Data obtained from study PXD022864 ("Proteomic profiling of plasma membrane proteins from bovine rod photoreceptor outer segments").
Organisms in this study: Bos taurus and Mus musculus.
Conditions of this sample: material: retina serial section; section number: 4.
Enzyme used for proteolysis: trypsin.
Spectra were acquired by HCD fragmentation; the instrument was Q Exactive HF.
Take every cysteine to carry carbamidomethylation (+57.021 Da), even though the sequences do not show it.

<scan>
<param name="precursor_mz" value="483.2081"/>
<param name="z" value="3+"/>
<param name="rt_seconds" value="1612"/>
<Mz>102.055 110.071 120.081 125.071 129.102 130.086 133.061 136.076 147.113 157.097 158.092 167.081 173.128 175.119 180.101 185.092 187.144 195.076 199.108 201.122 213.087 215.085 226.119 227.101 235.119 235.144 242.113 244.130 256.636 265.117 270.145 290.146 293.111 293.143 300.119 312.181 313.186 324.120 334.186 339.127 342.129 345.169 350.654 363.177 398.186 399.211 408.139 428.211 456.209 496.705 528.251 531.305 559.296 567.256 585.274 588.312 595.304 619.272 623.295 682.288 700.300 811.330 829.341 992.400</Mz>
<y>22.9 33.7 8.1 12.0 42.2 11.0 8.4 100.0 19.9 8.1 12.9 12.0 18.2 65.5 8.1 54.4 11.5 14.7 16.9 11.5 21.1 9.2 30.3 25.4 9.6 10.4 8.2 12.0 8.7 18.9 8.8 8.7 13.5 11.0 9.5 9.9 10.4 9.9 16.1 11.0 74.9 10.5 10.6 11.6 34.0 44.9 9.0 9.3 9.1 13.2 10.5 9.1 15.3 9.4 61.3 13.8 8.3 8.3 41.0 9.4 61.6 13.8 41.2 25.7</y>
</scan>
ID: DPSGVYEDGESHR
Match probability: 99%
Competing matches: none
Formula: C59H86N18O25
Intensity explained: 63%
Cleavages seen: 10 of 12
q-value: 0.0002
Peak identities:
| m/z | ion |
|---|---|
| 102.055 | Imm-E |
| 110.071 | Imm-H |
| 129.102 | int GV-CO |
| 136.076 | Imm-Y |
| 157.097 | int GV |
| 158.092 | y1-NH3 |
| 175.119 | y1 |
| 185.092 | a2 |
| 195.076 | b2-H2O |
| 213.087 | b2 |
| 226.119 | int SGV-H2O |
| 242.113 | int PSG |
| 244.130 | int SGV |
| 265.117 | int YE-CO |
| 293.111 | int YE |
| 293.143 | y5++ |
| 300.119 | b3 |
| 312.181 | y2 |
| 339.127 | b4-H2O |
| 350.654 | y6++ |
| 399.211 | y3 |
| 408.139 | int YED |
| 428.211 | a5 |
| 456.209 | b5 |
| 496.705 | y8++ |
| 528.251 | y4 |
| 585.274 | y5 |
| 619.272 | b6 |
| 682.288 | y6-H2O |
| 700.300 | y6 |
| 811.330 | y7-H2O |
| 829.341 | y7 |
| 992.400 | y8 |